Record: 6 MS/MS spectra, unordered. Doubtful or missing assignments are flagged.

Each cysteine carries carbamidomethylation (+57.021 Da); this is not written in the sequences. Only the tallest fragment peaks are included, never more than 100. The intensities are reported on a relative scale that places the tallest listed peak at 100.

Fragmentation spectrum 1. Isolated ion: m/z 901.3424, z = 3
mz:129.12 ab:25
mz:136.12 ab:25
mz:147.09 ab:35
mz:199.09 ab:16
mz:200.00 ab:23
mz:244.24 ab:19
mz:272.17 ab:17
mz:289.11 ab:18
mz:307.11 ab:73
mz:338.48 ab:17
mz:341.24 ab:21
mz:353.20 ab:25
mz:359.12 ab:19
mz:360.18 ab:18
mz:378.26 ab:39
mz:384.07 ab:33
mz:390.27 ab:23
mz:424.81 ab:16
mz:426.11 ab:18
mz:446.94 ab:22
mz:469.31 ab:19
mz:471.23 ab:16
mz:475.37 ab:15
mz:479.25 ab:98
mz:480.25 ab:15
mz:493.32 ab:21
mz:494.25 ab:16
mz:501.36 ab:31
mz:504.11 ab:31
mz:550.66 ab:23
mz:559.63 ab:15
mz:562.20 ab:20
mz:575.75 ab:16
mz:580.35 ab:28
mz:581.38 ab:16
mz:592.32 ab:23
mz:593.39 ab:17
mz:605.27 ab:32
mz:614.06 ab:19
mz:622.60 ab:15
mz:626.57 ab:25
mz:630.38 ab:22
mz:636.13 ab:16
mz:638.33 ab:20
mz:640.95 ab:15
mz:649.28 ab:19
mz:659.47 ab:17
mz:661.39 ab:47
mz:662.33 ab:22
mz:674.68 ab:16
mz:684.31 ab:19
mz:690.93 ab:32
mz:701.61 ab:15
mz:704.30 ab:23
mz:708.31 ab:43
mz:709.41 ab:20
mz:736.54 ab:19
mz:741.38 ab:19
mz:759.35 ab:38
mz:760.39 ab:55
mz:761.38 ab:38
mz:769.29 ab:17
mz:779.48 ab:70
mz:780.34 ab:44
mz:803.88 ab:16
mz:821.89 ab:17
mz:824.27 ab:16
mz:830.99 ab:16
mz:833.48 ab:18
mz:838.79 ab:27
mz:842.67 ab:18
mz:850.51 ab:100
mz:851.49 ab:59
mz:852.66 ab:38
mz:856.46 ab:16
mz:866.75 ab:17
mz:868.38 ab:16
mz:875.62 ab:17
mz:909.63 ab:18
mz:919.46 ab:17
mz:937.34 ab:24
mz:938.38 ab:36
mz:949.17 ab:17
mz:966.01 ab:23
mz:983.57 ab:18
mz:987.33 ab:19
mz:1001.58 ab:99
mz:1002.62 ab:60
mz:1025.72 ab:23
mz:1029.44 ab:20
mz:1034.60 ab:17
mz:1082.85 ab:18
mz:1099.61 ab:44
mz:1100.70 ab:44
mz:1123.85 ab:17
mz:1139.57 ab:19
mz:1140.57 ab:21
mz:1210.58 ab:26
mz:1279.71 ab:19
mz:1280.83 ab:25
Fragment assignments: 147.09 [y1 +K], 307.11 [y2 +C], 378.26 [y3 +A], 479.25 [y4 +T], 592.32 [y5 +L], 759.35 [y6 +S[Phospho]], 1140.57 [y9 +S[Phospho]DV], 493.32 [b5], 580.35 [b6 +S], 708.31 [b7 +Q], 779.48 [b8 +A], 390.27 [b8 2+], 850.51 [b9 +A], 937.34 [b10 +S], 469.31 [b10 2+], 1139.57 [b12 +SD], 129.12 [y1-H2O], 661.39 [y6-H3PO4], 741.38 [y6-H2O], 760.39 [y7-H3PO4], 1099.61 [y10-H3PO4], 475.37 [b5-H2O], 919.46 [b10-H2O], 704.30 [b15-H3PO4 2+], 136.12 [Imm-Y], 480.25 [y4 iso1], 662.33 [y6-H3PO4 iso1], 709.41 [b7 iso1], 780.34 [b8 iso1], 851.49 [b9 iso1]
Proposed peptides:
- KGGSYSQAASSDS[Phospho]AQGS[Phospho]DVS[Phospho]LTACK, leaning, 70%
- KGGSYSQAASS[Phospho]DSAQGS[Phospho]DVS[Phospho]LTACK, doubtful, 20%
These differ only in where the modification sits.
Precursor neutral mass: 2701.005 Da

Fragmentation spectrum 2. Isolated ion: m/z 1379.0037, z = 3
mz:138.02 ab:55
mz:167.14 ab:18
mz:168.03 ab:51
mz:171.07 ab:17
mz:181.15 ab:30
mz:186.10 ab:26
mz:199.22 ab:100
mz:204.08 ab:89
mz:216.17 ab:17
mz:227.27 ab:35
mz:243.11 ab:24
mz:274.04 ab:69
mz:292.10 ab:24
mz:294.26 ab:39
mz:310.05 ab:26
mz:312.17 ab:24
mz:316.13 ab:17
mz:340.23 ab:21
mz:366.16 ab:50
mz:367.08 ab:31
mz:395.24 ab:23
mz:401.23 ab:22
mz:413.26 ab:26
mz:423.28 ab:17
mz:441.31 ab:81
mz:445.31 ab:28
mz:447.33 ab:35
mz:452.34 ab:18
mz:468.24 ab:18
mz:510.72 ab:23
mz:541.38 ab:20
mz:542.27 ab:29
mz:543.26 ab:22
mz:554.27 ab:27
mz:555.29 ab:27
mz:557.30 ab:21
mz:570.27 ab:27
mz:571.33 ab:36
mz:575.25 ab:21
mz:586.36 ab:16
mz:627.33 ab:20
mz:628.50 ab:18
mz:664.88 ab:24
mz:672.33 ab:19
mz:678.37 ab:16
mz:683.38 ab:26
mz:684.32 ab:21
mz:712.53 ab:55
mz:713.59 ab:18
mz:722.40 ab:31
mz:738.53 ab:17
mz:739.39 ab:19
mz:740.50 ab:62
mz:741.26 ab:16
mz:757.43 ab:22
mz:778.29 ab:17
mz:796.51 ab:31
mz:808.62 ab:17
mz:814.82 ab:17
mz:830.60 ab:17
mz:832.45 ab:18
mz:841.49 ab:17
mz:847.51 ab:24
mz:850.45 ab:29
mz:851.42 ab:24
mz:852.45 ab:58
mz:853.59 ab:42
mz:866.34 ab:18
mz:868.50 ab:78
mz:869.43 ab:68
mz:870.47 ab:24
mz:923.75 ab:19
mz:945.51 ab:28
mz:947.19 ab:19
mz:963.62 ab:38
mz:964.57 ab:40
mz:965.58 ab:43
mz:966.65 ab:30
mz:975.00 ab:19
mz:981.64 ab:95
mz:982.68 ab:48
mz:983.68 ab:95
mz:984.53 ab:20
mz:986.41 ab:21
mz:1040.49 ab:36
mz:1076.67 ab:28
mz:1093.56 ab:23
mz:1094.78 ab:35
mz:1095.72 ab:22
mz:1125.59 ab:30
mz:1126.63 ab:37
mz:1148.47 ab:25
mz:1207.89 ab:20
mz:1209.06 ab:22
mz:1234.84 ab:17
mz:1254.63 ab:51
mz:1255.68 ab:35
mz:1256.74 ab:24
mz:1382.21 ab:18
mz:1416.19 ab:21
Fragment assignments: 310.05 [y2 +YK], 447.33 [y3 +H], 575.25 [y4 +Q], 738.53 [y5 +Y], 852.45 [y6 +N], 965.58 [y7 +L], 1125.59 [y8 +C], 1254.63 [y9 +E], 983.68 [y16 2+], 1416.19 [y24 2+], 227.27 [b2 +II], 796.51 [b7], 1094.78 [b10 +GLQ], 1207.89 [b11 +L], 557.30 [y4-H2O], 199.22 [a2], 1076.67 [b10-H2O or b20-H2O 2+], 1095.72 [b10 iso1], 1255.68 [y9 iso1]
Proposed peptides:
- IIPTLEEGLQLPS[Phospho]PTATSQLPLESDAVECLNYQHYK, tentative, 60%
- IIPTLEEGLQLPSPTATS[Phospho]QLPLESDAVECLNYQHYK, doubtful, 15%
- IIPTLEEGLQLPSPTAT[Phospho]SQLPLESDAVECLNYQHYK, doubtful, 10%
- IIPTLEEGLQLPSPT[Phospho]ATSQLPLESDAVECLNYQHYK, doubtful, 10%
These differ only in where the modification sits.
From protein: Heterogeneous nuclear ribonucleoprotein K (HNRNPK, P61978)
Residues: 104-139
Precursor neutral mass: 4133.989 Da

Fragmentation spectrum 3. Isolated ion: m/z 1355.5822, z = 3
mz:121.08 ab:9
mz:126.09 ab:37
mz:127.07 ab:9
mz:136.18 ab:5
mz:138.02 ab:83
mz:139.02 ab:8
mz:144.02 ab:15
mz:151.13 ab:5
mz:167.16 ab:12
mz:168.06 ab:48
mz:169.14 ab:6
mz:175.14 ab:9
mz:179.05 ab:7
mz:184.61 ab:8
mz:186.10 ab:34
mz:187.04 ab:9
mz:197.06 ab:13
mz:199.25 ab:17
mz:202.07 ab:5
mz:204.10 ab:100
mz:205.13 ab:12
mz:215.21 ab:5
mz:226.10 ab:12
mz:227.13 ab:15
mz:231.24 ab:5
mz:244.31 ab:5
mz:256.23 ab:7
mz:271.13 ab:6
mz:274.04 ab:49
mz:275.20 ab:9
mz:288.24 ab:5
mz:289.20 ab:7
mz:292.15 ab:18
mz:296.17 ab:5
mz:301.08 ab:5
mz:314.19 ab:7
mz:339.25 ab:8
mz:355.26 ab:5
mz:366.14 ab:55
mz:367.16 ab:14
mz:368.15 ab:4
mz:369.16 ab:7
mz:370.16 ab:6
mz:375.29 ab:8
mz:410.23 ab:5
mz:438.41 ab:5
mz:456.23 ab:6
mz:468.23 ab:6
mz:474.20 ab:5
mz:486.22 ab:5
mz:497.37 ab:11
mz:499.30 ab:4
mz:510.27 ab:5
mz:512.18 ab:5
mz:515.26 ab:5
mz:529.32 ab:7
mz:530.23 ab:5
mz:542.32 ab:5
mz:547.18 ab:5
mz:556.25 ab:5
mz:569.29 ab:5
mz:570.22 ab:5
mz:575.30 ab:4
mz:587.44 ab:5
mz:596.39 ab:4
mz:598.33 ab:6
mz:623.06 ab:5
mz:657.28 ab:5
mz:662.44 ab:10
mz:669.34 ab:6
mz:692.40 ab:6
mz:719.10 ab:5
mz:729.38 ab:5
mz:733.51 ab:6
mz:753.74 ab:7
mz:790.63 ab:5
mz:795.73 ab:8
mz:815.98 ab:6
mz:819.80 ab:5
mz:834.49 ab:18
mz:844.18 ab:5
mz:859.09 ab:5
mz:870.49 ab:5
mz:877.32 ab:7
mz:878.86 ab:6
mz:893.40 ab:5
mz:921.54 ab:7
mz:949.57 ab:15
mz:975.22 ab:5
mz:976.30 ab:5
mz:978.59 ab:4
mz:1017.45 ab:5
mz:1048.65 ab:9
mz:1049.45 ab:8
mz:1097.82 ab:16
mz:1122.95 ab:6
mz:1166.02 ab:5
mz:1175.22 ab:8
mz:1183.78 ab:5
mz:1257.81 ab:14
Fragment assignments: 175.14 [y1 +R], 288.24 [y2 +L], 375.29 [y3 +S], 575.30 [y5 +TV], 662.44 [y6 +S], 733.51 [y7 +A], 834.49 [y8 +T], 949.57 [y9 +D], 1048.65 [y10 +V], 227.13 [b2 +LL], 314.19 [b3 +S], 515.26 [b5 +NS], 729.38 [b7 +VD], 497.37 [b5-H2O], 596.39 [b6-H2O], 199.25 [a2], 1097.82 [b21-H3PO4 2+ or y21-H2O 2+]
Proposed peptides:
- LLSNSVDAECEGGST[Phospho]PRPPEDALSGDS[Phospho]DVDTASTVSLR, doubtful, 20%
- LLSNSVDAECEGGST[Phospho]PRPPEDALS[Phospho]GDSDVDTASTVSLR, doubtful, 20%
- LLSNSVDAECEGGSTPRPPEDALS[Phospho]GDS[Phospho]DVDTASTVSLR, doubtful, 20%
- LLSNSVDAECEGGS[Phospho]TPRPPEDALSGDS[Phospho]DVDTASTVSLR, doubtful, 10%
These differ only in where the modification sits.
Precursor neutral mass: 4063.725 Da

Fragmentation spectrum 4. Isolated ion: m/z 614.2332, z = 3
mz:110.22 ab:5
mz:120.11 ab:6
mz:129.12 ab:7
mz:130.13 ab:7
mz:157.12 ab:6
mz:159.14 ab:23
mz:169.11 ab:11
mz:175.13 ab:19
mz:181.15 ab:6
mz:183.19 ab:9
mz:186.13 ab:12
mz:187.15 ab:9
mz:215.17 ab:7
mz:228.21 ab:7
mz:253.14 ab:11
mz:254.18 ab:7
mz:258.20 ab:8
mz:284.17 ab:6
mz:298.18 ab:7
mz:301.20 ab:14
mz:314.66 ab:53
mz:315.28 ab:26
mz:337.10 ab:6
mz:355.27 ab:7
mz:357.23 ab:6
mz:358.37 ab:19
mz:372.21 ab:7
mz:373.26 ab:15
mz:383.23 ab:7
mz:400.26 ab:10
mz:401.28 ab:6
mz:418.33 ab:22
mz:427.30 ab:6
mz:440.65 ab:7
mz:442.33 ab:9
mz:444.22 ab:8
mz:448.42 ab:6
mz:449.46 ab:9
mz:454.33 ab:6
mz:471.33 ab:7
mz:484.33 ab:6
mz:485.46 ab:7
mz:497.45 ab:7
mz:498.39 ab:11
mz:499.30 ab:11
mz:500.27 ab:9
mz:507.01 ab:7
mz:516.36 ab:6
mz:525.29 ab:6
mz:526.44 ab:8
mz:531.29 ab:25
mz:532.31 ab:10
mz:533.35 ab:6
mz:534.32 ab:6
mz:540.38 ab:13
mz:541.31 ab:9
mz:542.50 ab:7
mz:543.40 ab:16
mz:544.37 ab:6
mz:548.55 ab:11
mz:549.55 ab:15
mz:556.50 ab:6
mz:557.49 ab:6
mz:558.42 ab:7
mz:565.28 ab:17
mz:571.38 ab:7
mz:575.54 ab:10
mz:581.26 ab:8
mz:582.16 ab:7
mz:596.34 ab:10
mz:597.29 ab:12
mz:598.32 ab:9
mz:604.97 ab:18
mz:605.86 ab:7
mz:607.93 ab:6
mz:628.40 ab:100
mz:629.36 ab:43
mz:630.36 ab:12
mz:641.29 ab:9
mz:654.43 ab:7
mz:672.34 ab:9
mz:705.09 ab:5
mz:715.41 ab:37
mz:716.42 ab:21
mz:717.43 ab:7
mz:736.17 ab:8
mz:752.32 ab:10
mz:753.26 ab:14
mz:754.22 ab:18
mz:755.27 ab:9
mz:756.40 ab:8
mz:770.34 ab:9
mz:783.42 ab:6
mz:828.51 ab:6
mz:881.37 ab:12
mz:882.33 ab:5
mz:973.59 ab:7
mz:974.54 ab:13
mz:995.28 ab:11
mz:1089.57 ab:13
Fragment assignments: 315.28 [y3 +PAK], 531.29 [y5 +SE], 301.20 [b3 +NVS], 129.12 [y1-H2O], 130.13 [y1-NH3], 298.18 [y3-NH3], 427.30 [y4-NH3], 628.40 [y6-NH3], 828.51 [y8-H3PO4], 498.39 [y9-H3PO4 2+], 284.17 [b3-NH3], 186.13 [a2], 532.31 [y5 iso1], 629.36 [y6-NH3 iso1]
Proposed peptides:
- NVSCSSLS[Phospho]NS[Phospho]NSEPAK, tentative, 50%
- NVSCSS[Phospho]LSNS[Phospho]NSEPAK, doubtful, 10%
- NVSCSS[Phospho]LS[Phospho]NSNSEPAK, doubtful, 10%
- NVSCS[Phospho]SLSNS[Phospho]NSEPAK, doubtful, 10%
These differ only in where the modification sits.
Precursor neutral mass: 1839.678 Da

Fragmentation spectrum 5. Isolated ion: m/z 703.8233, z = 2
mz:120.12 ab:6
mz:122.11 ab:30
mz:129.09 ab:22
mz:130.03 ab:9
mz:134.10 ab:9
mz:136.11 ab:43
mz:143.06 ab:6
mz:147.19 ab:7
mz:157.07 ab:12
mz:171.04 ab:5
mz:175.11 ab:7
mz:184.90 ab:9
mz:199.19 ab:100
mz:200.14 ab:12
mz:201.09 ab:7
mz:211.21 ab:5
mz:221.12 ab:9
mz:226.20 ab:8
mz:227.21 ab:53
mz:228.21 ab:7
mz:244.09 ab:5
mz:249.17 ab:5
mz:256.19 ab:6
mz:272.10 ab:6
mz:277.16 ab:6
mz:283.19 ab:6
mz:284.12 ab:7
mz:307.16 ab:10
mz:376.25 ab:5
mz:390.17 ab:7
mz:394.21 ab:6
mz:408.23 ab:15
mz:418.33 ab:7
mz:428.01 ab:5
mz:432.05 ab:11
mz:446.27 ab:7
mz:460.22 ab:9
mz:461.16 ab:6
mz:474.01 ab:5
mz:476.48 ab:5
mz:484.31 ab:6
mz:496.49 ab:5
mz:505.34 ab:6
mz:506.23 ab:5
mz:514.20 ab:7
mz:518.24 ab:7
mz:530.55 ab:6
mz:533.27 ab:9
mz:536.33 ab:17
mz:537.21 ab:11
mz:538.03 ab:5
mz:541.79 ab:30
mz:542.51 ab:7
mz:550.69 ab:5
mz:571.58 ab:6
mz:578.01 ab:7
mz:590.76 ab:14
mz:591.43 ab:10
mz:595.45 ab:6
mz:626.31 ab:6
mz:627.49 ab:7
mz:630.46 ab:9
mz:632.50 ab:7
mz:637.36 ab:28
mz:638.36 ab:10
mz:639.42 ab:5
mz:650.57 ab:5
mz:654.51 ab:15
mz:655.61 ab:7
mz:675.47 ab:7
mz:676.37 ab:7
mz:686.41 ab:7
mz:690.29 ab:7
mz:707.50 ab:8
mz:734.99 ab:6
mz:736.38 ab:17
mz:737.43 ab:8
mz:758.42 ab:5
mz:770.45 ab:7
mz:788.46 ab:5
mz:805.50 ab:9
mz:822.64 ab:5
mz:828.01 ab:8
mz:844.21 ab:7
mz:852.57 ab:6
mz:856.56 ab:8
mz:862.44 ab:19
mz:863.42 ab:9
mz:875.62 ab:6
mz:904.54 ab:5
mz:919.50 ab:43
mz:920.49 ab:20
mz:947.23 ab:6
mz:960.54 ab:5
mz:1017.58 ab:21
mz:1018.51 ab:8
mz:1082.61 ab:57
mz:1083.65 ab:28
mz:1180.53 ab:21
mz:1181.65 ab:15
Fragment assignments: 147.19 [y1 +K], 307.16 [y2 +C], 408.23 [y3 +T], 536.33 [y5 +GA], 637.36 [y6 +T], 736.38 [y7 +V], 1017.58 [y10 +GGS[Phospho]], 1180.53 [y11 +Y], 590.76 [y11 2+], 227.21 [b2 +II], 770.45 [b7], 129.09 [y1-H2O], 518.24 [y5-H2O], 805.50 [y8-H3PO4], 862.44 [y9-H3PO4], 432.05 [y9-H3PO4 2+], 919.50 [y10-H3PO4], 460.22 [y10-H3PO4 2+], 1082.61 [y11-H3PO4], 541.79 [y11-H3PO4 2+], 199.19 [a2], 136.11 [Imm-Y], 638.36 [y6 iso1], 737.43 [y7 iso1], 863.42 [y9-H3PO4 iso1], 920.49 [y10-H3PO4 iso1], 1018.51 [y10 iso1], 1083.65 [y11-H3PO4 iso1], 1181.65 [y11 iso1]
Proposed peptides:
- IIYGGS[Phospho]VTGATCK, confident, 98%
Calculated mass: 1405.6313 Da
From protein: Triosephosphate isomerase (TPI1, P60174)
Residues: 207-219
Precursor neutral mass: 1405.632 Da
Order not fixed by the main ion series: G4-S6, G9-A10

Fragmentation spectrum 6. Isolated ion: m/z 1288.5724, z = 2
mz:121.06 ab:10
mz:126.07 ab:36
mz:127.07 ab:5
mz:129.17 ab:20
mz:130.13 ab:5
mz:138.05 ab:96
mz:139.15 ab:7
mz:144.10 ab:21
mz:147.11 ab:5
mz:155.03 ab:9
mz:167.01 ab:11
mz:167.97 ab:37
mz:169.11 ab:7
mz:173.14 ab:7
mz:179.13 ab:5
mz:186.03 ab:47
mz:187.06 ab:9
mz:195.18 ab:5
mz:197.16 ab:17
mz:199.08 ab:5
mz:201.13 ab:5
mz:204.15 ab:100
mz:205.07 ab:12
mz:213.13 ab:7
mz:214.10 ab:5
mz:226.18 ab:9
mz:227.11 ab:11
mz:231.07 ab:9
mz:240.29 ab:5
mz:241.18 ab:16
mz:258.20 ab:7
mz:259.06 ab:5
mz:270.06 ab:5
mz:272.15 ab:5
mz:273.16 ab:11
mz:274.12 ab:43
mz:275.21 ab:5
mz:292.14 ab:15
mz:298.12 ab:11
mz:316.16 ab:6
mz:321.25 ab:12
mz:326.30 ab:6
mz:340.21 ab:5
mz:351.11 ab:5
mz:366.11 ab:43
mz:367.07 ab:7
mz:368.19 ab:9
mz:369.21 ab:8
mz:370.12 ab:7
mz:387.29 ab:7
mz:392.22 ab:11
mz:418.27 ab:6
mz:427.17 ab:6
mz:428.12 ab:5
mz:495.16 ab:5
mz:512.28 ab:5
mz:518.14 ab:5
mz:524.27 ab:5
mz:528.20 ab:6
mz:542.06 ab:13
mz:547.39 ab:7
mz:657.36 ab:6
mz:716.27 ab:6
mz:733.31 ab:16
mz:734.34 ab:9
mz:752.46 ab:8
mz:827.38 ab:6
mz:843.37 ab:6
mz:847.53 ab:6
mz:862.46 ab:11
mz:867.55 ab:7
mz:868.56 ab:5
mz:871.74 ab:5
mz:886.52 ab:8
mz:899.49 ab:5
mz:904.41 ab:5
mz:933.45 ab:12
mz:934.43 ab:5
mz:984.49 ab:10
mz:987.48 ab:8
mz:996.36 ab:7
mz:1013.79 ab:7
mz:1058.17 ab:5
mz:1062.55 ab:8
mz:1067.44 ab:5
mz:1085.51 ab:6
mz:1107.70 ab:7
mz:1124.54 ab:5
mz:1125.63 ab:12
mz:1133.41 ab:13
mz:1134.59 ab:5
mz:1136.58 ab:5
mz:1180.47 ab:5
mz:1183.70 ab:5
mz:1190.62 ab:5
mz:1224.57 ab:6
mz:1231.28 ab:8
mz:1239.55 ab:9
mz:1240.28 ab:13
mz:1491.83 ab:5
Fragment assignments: 147.11 [y1 +K], 321.25 [y3 +SS], 392.22 [y4 +A], 752.46 [y7 +CSL], 867.55 [y8 +D], 996.36 [y9 +E], 1125.63 [y10 +E], 1224.57 [y11 +V], 1491.83 [y14 +PVA], 186.03 [b2 +KG], 273.16 [b3 +S], 904.41 [b9], 1085.51 [b10 +T[Phospho]], 129.17 [y1-H2O], 167.97 [b2-H2O], 368.19 [b4-H2O], 886.52 [b9-H2O], 987.48 [b10-H3PO4], 1067.44 [b10-H2O], 1183.70 [b12-H3PO4], 1239.55 [parent-H3PO4 2+]
Proposed peptides:
- KGSISSTQDT[Phospho]PVAVEEDCSLASSK, tentative, 40%
- KGSIS[Phospho]STQDTPVAVEEDCSLASSK, doubtful, 25%
- KGSISS[Phospho]TQDTPVAVEEDCSLASSK, doubtful, 25%
- KGSISST[Phospho]QDTPVAVEEDCSLASSK, doubtful, 10%
These differ only in where the modification sits.
From protein: Membrane-associated phosphatidylinositol transfer protein 3 (PITPNM3, Q9BZ71)
Residues: 293-316
Precursor neutral mass: 2575.130 Da

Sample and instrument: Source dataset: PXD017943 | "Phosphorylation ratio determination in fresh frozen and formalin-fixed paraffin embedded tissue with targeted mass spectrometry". Sample origin: Homo sapiens. Acquisition instrument: Orbitrap Fusion Lumos. MS2 resolution: low (0.5 m/z tolerance).